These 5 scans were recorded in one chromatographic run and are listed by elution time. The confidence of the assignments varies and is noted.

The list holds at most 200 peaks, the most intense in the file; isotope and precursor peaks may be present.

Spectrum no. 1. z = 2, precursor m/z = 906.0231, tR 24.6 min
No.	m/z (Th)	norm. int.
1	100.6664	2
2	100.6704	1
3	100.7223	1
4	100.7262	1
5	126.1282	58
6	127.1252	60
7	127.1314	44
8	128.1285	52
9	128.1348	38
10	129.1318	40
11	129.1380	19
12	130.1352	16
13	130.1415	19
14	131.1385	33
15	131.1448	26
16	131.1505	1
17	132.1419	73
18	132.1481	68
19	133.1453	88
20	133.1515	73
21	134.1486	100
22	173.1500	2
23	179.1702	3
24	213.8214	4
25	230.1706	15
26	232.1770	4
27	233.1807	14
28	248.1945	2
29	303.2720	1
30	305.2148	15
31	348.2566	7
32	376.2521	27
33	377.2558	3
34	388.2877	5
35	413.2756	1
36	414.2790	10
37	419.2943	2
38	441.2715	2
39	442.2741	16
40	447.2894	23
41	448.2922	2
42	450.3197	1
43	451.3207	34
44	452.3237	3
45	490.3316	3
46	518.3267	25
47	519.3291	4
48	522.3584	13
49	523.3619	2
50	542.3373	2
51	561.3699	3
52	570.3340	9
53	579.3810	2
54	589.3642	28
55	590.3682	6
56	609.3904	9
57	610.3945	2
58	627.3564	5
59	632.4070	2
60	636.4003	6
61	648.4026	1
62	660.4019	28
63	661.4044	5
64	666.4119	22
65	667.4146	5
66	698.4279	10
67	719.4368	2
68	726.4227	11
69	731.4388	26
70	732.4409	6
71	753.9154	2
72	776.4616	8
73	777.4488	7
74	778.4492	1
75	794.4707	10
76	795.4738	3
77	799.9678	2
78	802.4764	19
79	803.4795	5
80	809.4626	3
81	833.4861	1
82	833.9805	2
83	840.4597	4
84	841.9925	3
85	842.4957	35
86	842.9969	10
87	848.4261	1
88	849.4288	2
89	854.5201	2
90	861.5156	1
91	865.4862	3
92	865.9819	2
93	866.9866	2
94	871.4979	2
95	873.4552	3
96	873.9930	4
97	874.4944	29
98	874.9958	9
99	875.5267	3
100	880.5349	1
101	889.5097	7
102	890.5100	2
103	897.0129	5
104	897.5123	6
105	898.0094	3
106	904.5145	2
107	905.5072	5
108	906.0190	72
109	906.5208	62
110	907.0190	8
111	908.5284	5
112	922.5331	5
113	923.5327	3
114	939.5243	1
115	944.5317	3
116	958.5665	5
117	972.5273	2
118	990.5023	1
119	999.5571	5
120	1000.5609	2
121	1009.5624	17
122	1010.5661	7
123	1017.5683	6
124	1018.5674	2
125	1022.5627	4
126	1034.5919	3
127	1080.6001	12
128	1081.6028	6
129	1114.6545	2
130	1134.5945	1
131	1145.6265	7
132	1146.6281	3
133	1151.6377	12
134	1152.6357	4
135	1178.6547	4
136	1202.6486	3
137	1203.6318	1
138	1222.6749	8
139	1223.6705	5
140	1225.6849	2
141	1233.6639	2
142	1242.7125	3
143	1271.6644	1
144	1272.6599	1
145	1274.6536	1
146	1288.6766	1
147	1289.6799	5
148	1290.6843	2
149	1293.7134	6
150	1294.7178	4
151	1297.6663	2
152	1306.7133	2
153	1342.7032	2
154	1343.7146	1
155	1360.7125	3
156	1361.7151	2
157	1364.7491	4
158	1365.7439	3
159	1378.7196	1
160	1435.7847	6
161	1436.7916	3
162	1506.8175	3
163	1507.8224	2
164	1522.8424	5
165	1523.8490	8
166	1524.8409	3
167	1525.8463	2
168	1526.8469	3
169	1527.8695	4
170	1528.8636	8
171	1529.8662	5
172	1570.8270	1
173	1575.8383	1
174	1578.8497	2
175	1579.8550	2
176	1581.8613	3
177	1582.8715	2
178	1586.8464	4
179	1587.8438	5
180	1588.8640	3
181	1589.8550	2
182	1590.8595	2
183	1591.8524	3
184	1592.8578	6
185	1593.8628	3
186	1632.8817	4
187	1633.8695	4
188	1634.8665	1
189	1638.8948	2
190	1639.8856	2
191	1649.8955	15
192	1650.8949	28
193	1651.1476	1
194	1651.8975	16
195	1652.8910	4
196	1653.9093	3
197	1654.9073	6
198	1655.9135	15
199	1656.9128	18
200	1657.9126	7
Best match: [TMTpro]-AAAAAAASQQGSAK[TMTpro] [firm]
Explained intensity: 74% | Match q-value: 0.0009
Marked peaks: 451.3207 y1, 522.3584 y2, 609.3904 y3, 666.4119 y4, 794.4707 y5, 922.5331 y6, 1009.5624 y7, 1080.6001 y8, 1151.6377 y9, 1222.6749 y10, 1293.7134 y11, 1364.7491 y12, 1435.7847 y13, 376.2521 b1, 447.2894 b2, 518.3267 b3, 589.3642 b4, 660.4019 b5, 731.4388 b6, 802.4764 b7, 889.5097 b8, 1017.5683 b9, 1145.6265 b10, 1202.6486 b11, 1289.6799 b12, 1360.7125 b13, 648.4026 y4-H2O, 776.4616 y5-H2O, 777.4488 y5-NH3, 871.4979 b8-H2O, 999.5571 b9-H2O, 1271.6644 b12-H2O, 1342.7032 b13-H2O, 348.2566 a1, 419.2943 a2, 490.3316 a3, 561.3699 a4, 632.4070 a5, 861.5156 a8, 897.0129 precursor-H2O^2, 897.5123 precursor-NH3^2, 906.0190 precursor^2, 305.2148 cleaved tag, 126.1282 tag reporter, 127.1252 tag reporter, 127.1314 tag reporter, 128.1285 tag reporter, 128.1348 tag reporter, 129.1318 tag reporter, 129.1380 tag reporter, 130.1352 tag reporter, 130.1415 tag reporter, 131.1385 tag reporter, 131.1448 tag reporter, 131.1505 tag reporter, 132.1419 tag reporter, 132.1481 tag reporter, 133.1453 tag reporter, 133.1515 tag reporter, 134.1486 tag reporter, 377.2558 b1 isotope, 448.2922 b2 isotope, 452.3237 y1 isotope, 519.3291 b3 isotope, 523.3619 y2 isotope, 590.3682 b4 isotope, 610.3945 y3 isotope, 661.4044 b5 isotope, 667.4146 y4 isotope, 732.4409 b6 isotope, 778.4492 y5-NH3 isotope, 795.4738 y5 isotope, 803.4795 b7 isotope, 890.5100 b8 isotope, 898.0094 precursor-NH3^2 isotope, 906.5208 precursor^2 isotope, 907.0190 precursor^2 2nd isotope, 923.5327 y6 isotope, 1000.5609 b9-H2O isotope, 1010.5661 y7 isotope, 1018.5674 b9 isotope, 1081.6028 y8 isotope, 1146.6281 b10 isotope, 1152.6357 y9 isotope, 1223.6705 y10 isotope, 1272.6599 b12-H2O isotope, 1290.6843 b12 isotope, 1294.7178 y11 isotope, 1343.7146 b13-H2O isotope, 1361.7151 b13 isotope, 1365.7439 y12 isotope, 1436.7916 y13 isotope

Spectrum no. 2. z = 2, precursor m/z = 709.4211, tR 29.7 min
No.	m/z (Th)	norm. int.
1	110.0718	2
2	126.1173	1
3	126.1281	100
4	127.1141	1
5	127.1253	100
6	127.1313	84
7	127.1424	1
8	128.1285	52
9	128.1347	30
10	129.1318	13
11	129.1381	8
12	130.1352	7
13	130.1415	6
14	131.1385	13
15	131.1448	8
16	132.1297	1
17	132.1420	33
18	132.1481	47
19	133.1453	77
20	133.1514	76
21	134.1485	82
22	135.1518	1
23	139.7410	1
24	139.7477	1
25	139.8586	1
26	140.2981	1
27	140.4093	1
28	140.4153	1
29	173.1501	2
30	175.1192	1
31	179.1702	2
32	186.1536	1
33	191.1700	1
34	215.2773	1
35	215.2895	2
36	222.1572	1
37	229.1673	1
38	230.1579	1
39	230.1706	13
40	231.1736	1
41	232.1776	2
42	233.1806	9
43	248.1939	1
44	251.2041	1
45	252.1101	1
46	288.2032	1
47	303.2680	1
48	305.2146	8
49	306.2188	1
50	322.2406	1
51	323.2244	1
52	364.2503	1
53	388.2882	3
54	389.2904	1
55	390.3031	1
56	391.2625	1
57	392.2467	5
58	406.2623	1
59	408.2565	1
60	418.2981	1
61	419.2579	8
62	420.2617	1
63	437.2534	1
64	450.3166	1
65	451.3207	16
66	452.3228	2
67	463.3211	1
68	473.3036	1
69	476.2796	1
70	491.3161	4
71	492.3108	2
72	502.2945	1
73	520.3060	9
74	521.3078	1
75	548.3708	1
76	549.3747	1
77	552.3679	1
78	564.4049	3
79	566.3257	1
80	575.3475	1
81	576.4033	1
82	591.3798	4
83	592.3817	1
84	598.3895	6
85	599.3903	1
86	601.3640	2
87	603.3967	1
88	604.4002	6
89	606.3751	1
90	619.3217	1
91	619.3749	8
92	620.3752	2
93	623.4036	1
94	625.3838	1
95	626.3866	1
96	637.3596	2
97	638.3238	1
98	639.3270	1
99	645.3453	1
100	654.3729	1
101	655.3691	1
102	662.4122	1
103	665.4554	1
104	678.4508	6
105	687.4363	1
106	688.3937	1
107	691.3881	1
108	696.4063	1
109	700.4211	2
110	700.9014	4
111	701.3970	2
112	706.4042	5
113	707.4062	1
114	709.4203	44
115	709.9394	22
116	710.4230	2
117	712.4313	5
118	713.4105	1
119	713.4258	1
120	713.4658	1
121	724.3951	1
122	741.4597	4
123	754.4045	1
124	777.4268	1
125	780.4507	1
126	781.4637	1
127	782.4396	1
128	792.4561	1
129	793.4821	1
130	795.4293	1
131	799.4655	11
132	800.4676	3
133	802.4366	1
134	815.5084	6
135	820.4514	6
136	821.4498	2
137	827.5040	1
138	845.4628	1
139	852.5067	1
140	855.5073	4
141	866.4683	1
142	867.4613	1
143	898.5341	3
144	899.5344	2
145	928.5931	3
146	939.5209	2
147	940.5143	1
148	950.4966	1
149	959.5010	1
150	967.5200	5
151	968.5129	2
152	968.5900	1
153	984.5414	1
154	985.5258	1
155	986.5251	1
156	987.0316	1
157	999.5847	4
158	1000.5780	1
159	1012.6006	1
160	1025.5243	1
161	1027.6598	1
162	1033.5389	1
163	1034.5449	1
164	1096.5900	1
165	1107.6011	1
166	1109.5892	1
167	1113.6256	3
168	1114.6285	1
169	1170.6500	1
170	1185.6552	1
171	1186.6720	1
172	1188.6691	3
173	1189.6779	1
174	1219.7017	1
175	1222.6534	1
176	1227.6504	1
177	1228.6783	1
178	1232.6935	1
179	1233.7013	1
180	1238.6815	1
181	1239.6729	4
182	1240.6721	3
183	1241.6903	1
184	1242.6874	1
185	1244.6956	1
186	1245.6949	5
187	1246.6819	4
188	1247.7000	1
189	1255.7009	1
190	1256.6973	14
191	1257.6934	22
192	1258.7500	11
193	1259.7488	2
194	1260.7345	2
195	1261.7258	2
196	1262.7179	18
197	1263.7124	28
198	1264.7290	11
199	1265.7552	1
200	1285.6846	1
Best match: [TMTpro]-NTVSNFK[TMTpro] [firm]
Explained intensity: 74% | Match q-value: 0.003
Marked peaks: 451.3207 y1, 598.3895 y2, 712.4313 y3, 799.4655 y4, 898.5341 y5, 999.5847 y6, 419.2579 b1, 520.3060 b2, 619.3749 b3, 706.4042 b4, 820.4514 b5, 967.5200 b6, 782.4396 y4-NH3, 502.2945 b2-H2O, 601.3640 b3-H2O, 688.3937 b4-H2O, 802.4366 b5-H2O, 950.4966 b6-NH3, 391.2625 a1, 492.3108 a2, 591.3798 a3, 792.4561 a5, 939.5209 a6, 700.4211 precursor-H2O^2, 700.9014 precursor-NH3^2, 709.4203 precursor^2, 305.2146 cleaved tag, 126.1173 tag reporter, 126.1281 tag reporter, 127.1253 tag reporter, 127.1313 tag reporter, 128.1285 tag reporter, 128.1347 tag reporter, 129.1318 tag reporter, 129.1381 tag reporter, 130.1352 tag reporter, 130.1415 tag reporter, 131.1385 tag reporter, 131.1448 tag reporter, 132.1420 tag reporter, 132.1481 tag reporter, 133.1453 tag reporter, 133.1514 tag reporter, 134.1485 tag reporter, 135.1518 tag reporter, 306.2188 cleaved tag isotope, 420.2617 b1 isotope, 452.3228 y1 isotope, 521.3078 b2 isotope, 592.3817 a3 isotope, 599.3903 y2 isotope, 620.3752 b3 isotope, 701.3970 precursor-NH3^2 isotope, 707.4062 b4 isotope, 800.4676 y4 isotope, 821.4498 b5 isotope, 899.5344 y5 isotope

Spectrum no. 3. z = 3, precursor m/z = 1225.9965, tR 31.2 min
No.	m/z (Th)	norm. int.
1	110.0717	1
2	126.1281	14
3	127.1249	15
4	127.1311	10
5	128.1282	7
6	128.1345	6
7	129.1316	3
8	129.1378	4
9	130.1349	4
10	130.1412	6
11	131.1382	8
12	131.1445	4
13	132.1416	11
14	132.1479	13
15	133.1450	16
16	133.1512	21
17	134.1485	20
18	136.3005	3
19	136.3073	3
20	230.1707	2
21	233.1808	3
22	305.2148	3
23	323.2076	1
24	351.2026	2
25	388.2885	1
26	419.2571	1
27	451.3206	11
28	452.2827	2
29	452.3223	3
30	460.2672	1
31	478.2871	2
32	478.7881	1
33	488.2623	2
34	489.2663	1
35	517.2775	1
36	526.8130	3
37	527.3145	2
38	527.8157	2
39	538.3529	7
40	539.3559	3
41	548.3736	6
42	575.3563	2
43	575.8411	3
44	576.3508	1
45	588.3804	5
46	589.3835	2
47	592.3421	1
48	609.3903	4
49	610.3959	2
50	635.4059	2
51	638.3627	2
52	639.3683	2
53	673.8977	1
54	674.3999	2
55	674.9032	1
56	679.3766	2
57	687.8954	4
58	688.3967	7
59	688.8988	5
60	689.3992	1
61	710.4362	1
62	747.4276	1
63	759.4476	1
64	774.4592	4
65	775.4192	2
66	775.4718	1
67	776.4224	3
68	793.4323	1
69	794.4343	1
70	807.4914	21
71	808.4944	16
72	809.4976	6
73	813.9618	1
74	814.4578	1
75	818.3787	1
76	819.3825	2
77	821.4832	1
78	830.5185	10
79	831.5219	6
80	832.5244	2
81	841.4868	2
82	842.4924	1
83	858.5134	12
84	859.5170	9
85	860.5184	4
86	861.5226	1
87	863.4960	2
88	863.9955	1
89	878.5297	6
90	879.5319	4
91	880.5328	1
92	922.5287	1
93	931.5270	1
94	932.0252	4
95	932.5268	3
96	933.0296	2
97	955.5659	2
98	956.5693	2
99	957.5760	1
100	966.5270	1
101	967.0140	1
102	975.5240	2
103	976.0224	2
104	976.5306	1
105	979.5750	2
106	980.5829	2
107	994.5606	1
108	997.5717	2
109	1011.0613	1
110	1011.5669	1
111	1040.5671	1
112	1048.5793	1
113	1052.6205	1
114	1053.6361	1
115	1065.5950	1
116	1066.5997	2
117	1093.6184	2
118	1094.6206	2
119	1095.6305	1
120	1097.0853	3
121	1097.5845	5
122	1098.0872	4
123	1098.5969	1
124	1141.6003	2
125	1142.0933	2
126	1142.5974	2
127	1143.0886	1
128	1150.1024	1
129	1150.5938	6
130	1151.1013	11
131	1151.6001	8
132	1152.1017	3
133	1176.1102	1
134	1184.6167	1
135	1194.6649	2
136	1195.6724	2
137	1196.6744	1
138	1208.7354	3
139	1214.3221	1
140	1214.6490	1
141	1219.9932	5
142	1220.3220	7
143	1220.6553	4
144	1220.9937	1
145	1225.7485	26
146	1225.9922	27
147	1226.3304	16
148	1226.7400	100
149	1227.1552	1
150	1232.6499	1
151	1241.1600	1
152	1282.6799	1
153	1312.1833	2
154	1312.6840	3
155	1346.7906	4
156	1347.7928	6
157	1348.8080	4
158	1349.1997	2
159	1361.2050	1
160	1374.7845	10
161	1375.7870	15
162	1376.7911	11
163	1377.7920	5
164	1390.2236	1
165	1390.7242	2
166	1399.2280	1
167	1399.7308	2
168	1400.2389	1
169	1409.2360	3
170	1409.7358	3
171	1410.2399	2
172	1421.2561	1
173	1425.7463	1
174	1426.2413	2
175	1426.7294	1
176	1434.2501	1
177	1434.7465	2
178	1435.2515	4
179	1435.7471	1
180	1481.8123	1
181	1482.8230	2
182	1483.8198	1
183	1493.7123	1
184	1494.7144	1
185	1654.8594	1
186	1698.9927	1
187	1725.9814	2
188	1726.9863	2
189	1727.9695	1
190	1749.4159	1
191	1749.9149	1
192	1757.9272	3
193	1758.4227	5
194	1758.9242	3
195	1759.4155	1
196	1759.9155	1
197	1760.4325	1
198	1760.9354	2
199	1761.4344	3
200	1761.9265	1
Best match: [TMTpro]-NRPSVPPPPQ[Deamidated]PPGVHSAGDSSLTNTAPTASK[TMTpro] isolated at M+2 [fair] / [TMTpro]-NRPSVPPPPQPPGVHSAGDSSLTNTAPTASK[TMTpro] isolated at M+3 [speculative]
A deamidated peptide is hard to tell from a heavier isotope of the unmodified one.
Marked peaks (best match): 451.3206 y1, 538.3529 y2, 609.3903 y3, 710.4362 y4, 807.4914 y5, 878.5297 y6, 979.5750 y7, 1093.6184 y8, 1194.6649 y9, 1481.8123 y12, 1150.1024 y21^2, 419.2571 b1, 575.3563 b2, 759.4476 b4, 858.5134 b5, 955.5659 b6, 478.2871 b6^2, 1052.6205 b7, 526.8130 b7^2, 1375.7870 b10, 688.3967 b10^2, 813.9618 b13^2, 1725.9814 b14, 863.4960 b14^2, 932.0252 b15^2, 975.5240 b16^2, 1011.0613 b17^2, 1097.0853 b19^2, 1434.2501 b26^2, 1141.6003 y21-NH3^2, 841.4868 b5-NH3, 679.3766 b10-H2O^2, 776.4224 b12-H2O^2, 966.5270 b16-H2O^2, 967.0140 b16-NH3^2, 1282.6799 b23-NH3^2, 1390.2236 b25-NH3^2, 1425.7463 b26-NH3^2, 830.5185 a5, 351.2026 int. PPGV, 488.2623 int. PPGVH, 110.0717 imm H, 305.2148 cleaved tag, 126.1281 tag reporter, 127.1249 tag reporter, 127.1311 tag reporter, 128.1282 tag reporter, 128.1345 tag reporter, 129.1316 tag reporter, 129.1378 tag reporter, 130.1349 tag reporter, 130.1412 tag reporter, 131.1382 tag reporter, 131.1445 tag reporter, 132.1416 tag reporter, 132.1479 tag reporter, 133.1450 tag reporter, 133.1512 tag reporter, 134.1485 tag reporter, 452.3223 y1 isotope, 478.7881 b6^2 isotope, 489.2663 int. PPGVH isotope, 527.3145 b7^2 isotope, 527.8157 b7^2 2nd isotope, 539.3559 y2 isotope, 610.3959 y3 isotope, 688.8988 b10^2 isotope, 689.3992 b10^2 2nd isotope, 808.4944 y5 isotope, 809.4976 y5 2nd isotope, 814.4578 b13^2 isotope, 831.5219 a5 isotope, 832.5244 a5 2nd isotope, 842.4924 b5-NH3 isotope, 859.5170 b5 isotope, 860.5184 b5 2nd isotope, 861.5226 b5 3rd isotope, 863.9955 b14^2 isotope, 879.5319 y6 isotope, 880.5328 y6 2nd isotope, 932.5268 b15^2 isotope, 933.0296 b15^2 2nd isotope, 956.5693 b6 isotope, 957.5760 b6 2nd isotope, 976.0224 b16^2 isotope, 976.5306 b16^2 2nd isotope, 980.5829 y7 isotope, 1011.5669 b17^2 isotope, 1094.6206 y8 isotope, 1095.6305 y8 2nd isotope, 1097.5845 b19^2 isotope, 1098.0872 b19^2 2nd isotope, 1098.5969 b19^2 3rd isotope, 1142.0933 y21-NH3^2 isotope, 1142.5974 y21-NH3^2 2nd isotope, 1195.6724 y9 isotope, 1196.6744 y9 2nd isotope, 1376.7911 b10 isotope, 1377.7920 b10 2nd isotope, 1390.7242 b25-NH3^2 isotope, 1426.2413 b26-NH3^2 isotope, 1434.7465 b26^2 isotope, 1435.2515 b26^2 2nd isotope, 1435.7471 b26^2 3rd isotope, 1482.8230 y12 isotope, 1483.8198 y12 2nd isotope, 1726.9863 b14 isotope

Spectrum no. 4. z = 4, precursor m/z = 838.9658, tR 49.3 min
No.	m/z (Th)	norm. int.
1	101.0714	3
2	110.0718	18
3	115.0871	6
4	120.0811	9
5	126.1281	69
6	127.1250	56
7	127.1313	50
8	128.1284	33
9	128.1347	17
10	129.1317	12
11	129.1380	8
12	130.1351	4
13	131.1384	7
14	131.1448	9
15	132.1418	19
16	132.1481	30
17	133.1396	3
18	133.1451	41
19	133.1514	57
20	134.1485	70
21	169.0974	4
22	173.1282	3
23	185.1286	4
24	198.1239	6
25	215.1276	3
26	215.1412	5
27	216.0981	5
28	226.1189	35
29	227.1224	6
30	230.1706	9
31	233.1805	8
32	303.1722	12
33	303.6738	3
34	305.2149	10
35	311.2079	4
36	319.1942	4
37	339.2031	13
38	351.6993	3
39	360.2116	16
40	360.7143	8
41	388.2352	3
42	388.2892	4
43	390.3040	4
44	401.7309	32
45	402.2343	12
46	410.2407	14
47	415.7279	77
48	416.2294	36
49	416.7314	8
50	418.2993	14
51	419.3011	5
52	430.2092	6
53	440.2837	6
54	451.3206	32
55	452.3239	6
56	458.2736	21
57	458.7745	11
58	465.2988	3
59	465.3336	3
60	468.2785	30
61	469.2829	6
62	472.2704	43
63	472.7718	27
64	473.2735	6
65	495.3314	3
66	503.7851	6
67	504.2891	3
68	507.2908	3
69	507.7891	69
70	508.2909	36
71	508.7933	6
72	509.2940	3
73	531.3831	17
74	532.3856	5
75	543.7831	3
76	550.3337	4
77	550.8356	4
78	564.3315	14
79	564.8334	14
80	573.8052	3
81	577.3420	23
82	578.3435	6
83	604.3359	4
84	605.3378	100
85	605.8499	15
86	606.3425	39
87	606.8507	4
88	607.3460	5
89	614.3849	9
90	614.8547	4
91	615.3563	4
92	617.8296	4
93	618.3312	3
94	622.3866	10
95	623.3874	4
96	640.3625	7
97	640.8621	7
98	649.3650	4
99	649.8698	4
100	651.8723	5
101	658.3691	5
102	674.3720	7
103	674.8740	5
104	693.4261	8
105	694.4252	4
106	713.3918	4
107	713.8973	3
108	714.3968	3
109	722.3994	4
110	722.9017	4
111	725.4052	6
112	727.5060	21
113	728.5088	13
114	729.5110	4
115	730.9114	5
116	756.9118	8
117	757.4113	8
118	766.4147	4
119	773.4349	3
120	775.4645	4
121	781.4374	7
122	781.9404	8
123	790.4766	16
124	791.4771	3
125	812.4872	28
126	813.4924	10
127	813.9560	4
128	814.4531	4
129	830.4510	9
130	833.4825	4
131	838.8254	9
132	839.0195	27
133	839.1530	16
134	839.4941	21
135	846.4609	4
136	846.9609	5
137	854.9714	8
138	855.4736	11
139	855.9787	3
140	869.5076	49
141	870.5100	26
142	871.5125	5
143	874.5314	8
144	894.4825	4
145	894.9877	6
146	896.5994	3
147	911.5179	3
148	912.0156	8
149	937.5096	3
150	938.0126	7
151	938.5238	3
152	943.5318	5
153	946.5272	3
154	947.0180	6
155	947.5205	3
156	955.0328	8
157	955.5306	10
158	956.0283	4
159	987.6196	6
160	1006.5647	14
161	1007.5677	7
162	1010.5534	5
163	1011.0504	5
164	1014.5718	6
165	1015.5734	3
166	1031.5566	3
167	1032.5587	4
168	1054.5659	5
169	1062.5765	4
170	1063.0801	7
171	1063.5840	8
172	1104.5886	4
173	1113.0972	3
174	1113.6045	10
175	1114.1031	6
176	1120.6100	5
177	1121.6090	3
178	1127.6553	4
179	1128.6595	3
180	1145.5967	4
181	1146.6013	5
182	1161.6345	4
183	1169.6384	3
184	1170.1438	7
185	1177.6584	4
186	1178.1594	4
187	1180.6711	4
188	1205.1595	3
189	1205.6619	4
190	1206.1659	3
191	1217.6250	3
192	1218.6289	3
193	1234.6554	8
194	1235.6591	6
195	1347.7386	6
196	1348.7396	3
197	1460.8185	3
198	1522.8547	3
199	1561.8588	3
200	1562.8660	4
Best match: [TMTpro]-YHPQIALTSQSLFTLLNNHGPTYK[TMTpro] isolated at M+1 [good]
Explained intensity: 77% | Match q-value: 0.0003
Marked peaks: 451.3206 y1, 614.3849 y2, 812.4872 y4, 869.5076 y5, 1006.5647 y6, 503.7851 y6^2, 1120.6100 y7, 1234.6554 y8, 617.8296 y8^2, 1347.7386 y9, 674.3720 y9^2, 1460.8185 y10, 730.9114 y10^2, 1561.8588 y11, 781.4374 y11^2, 854.9714 y12^2, 911.5179 y13^2, 955.0328 y14^2, 1062.5765 y16^2, 1113.0972 y17^2, 1169.6384 y18^2, 1205.1595 y19^2, 468.2785 b1, 605.3378 b2, 303.1722 b2^2, 351.6993 b3^2, 830.4510 b4, 415.7279 b4^2, 943.5318 b5, 472.2704 b5^2, 1014.5718 b6, 507.7891 b6^2, 1127.6553 b7, 564.3315 b7^2, 614.8547 b8^2, 658.3691 b9^2, 722.3994 b10^2, 1217.6250 y8-NH3, 846.4609 y12-NH3^2, 1010.5534 y15-NH3^2, 1104.5886 y17-NH3^2, 605.8499 b8-H2O^2, 649.3650 b9-H2O^2, 713.3918 b10-H2O^2, 756.9118 b11-H2O^2, 937.5096 b14-H2O^2, 938.0126 b14-NH3^2, 440.2837 a1, 577.3420 a2, 185.1286 int. IA, 198.1239 int. PQ-CO, 215.1412 int. LT, 216.0981 int. SQ, 226.1189 int. PQ, 339.2031 int. PQI, 410.2407 int. PQIA, 101.0714 imm Q, 110.0718 imm H, 120.0811 imm F, 305.2149 cleaved tag, 126.1281 tag reporter, 127.1250 tag reporter, 127.1313 tag reporter, 128.1284 tag reporter, 128.1347 tag reporter, 129.1317 tag reporter, 129.1380 tag reporter, 130.1351 tag reporter, 131.1384 tag reporter, 131.1448 tag reporter, 132.1418 tag reporter, 132.1481 tag reporter, 133.1396 tag reporter, 133.1451 tag reporter, 133.1514 tag reporter, 134.1485 tag reporter, 227.1224 int. PQ isotope, 303.6738 b2^2 isotope, 416.2294 b4^2 isotope, 416.7314 b4^2 2nd isotope, 452.3239 y1 isotope, 469.2829 b1 isotope, 472.7718 b5^2 isotope, 473.2735 b5^2 2nd isotope, 504.2891 y6^2 isotope, 508.2909 b6^2 isotope, 508.7933 b6^2 2nd isotope, 509.2940 b6^2 3rd isotope, 564.8334 b7^2 isotope, 578.3435 a2 isotope, 606.3425 b2 isotope, 607.3460 b2 2nd isotope, 615.3563 b8^2 isotope, 618.3312 y8^2 isotope, 649.8698 b9-H2O^2 isotope, 674.8740 y9^2 isotope, 713.8973 b10-H2O^2 isotope, 714.3968 b10-H2O^2 2nd isotope, 722.9017 b10^2 isotope, 757.4113 b11-H2O^2 isotope, 781.9404 y11^2 isotope, 813.4924 y4 isotope, 846.9609 y12-NH3^2 isotope, 855.4736 y12^2 isotope, 855.9787 y12^2 2nd isotope, 870.5100 y5 isotope, 871.5125 y5 2nd isotope, 912.0156 y13^2 isotope, 955.5306 y14^2 isotope, 956.0283 y14^2 2nd isotope, 1007.5677 y6 isotope, 1011.0504 y15-NH3^2 isotope, 1015.5734 b6 isotope, 1063.0801 y16^2 isotope, 1063.5840 y16^2 2nd isotope, 1113.6045 y17^2 isotope, 1114.1031 y17^2 2nd isotope, 1121.6090 y7 isotope, 1128.6595 b7 isotope, 1170.1438 y18^2 isotope, 1205.6619 y19^2 isotope, 1206.1659 y19^2 2nd isotope, 1218.6289 y8-NH3 isotope, 1235.6591 y8 isotope, 1348.7396 y9 isotope, 1562.8660 y11 isotope

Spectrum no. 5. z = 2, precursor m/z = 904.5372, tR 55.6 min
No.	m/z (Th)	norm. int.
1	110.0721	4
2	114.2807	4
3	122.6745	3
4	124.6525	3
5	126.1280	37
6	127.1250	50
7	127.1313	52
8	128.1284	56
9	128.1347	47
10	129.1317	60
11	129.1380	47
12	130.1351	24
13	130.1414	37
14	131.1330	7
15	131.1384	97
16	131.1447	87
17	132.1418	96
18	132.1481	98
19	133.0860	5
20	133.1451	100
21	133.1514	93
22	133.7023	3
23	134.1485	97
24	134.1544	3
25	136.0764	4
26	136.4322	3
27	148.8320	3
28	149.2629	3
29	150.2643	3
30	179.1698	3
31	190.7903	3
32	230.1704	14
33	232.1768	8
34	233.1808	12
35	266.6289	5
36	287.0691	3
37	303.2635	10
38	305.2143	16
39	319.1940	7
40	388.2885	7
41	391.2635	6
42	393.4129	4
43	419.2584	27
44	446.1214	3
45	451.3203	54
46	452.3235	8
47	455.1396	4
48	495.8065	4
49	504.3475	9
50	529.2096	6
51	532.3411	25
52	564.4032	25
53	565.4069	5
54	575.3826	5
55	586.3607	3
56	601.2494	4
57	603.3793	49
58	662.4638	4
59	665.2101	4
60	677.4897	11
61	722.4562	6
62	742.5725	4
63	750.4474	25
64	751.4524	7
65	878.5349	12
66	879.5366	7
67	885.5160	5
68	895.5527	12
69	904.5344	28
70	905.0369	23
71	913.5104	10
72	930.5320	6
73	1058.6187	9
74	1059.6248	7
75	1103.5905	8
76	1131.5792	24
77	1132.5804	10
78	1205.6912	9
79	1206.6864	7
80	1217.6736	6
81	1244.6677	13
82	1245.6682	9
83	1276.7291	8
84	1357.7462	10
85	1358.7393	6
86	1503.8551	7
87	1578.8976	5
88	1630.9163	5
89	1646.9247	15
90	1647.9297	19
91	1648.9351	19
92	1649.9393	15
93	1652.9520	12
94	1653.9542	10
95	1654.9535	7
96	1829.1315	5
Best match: [TMTpro]-NLAFYW[Dioxidation]ILK[TMTpro] [good]
Explained intensity: 85% | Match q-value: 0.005
Marked peaks: 451.3203 y1, 564.4032 y2, 677.4897 y3, 895.5527 y4, 1058.6187 y5, 1205.6912 y6, 1276.7291 y7, 419.2584 b1, 532.3411 b2, 603.3793 b3, 750.4474 b4, 913.5104 b5, 1131.5792 b6, 1244.6677 b7, 1357.7462 b8, 878.5349 y4-NH3, 391.2635 a1, 504.3475 a2, 575.3826 a3, 722.4562 a4, 885.5160 a5, 1103.5905 a6, 904.5344 precursor^2, 529.2096 int. FYW[Dioxidation], 136.0764 imm Y, 305.2143 cleaved tag, 126.1280 tag reporter, 127.1250 tag reporter, 127.1313 tag reporter, 128.1284 tag reporter, 128.1347 tag reporter, 129.1317 tag reporter, 129.1380 tag reporter, 130.1351 tag reporter, 130.1414 tag reporter, 131.1330 tag reporter, 131.1384 tag reporter, 131.1447 tag reporter, 132.1418 tag reporter, 132.1481 tag reporter, 133.1451 tag reporter, 133.1514 tag reporter, 134.1485 tag reporter, 134.1544 tag reporter, 452.3235 y1 isotope, 565.4069 y2 isotope, 751.4524 b4 isotope, 879.5366 y4-NH3 isotope, 905.0369 precursor^2 isotope, 1059.6248 y5 isotope, 1132.5804 b6 isotope, 1206.6864 y6 isotope, 1245.6682 b7 isotope, 1358.7393 b8 isotope

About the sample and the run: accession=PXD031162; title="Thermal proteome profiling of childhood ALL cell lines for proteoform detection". The origin of the sample is Homo sapiens. Sample details: material: cells; health: childhood B cell precursor acute lymphoblastic leukemia; extract: soluble protein after heat treatment; fraction: 57. Digestion enzyme: trypsin. The measurements used Q Exactive HF as the mass spectrometer and HCD for fragmentation.